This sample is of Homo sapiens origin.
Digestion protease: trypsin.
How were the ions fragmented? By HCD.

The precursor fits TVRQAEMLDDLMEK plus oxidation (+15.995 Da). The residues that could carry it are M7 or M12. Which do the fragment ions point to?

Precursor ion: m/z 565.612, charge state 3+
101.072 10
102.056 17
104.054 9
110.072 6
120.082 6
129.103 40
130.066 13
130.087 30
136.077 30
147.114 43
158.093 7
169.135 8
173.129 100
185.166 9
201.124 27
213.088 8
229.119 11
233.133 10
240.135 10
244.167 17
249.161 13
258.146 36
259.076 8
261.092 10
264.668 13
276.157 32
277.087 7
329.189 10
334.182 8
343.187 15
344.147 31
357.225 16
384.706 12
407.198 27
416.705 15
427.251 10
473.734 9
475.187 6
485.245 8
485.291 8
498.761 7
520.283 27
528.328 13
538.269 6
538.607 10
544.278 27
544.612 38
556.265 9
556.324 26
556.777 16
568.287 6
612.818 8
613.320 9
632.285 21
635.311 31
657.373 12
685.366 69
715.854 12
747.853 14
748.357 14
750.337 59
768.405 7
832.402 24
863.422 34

M7 fits y5 at 635.311, y6 at 750.337 and y7 at 863.422; the alternative, M12, fails to. Modified at M7: TVRQAEM(ox)LDDLMEK.

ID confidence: 0.99
What each peak is: 101.07 [immonium Q], 102.06 [immonium E], 104.05 [immonium M], 129.10 [y1-18], 130.09 [y1-17], 147.11 [y1], 173.13 [a2], 201.12 [b2], 229.12 [internal-LD], 258.15 [y2-18], 259.08 [internal-EM(ox)-18], 261.09 [internal-ME], 276.16 [y2], 277.09 [internal-EM(ox)], 334.18 [b6-18^2+], 343.19 [b6^2+], 344.15 [internal-LDD], 357.23 [b3], 407.20 [y3], 416.71 [b7^2+], 475.19 [internal-DDLM], 485.25 [internal-RQAE], 485.29 [b4], 520.28 [y4], 528.33 [a5], 544.28 [parent-64^3+], 544.61 [parent-64^3+ M+1], 556.32 [b5], 635.31 [y5], 657.37 [a6], 685.37 [b6], 715.85 [y12-64^2+], 747.85 [y12^2+], 748.36 [y12^2+ M+1], 750.34 [y6], 768.41 [b7-64], 832.40 [b7], 863.42 [y7]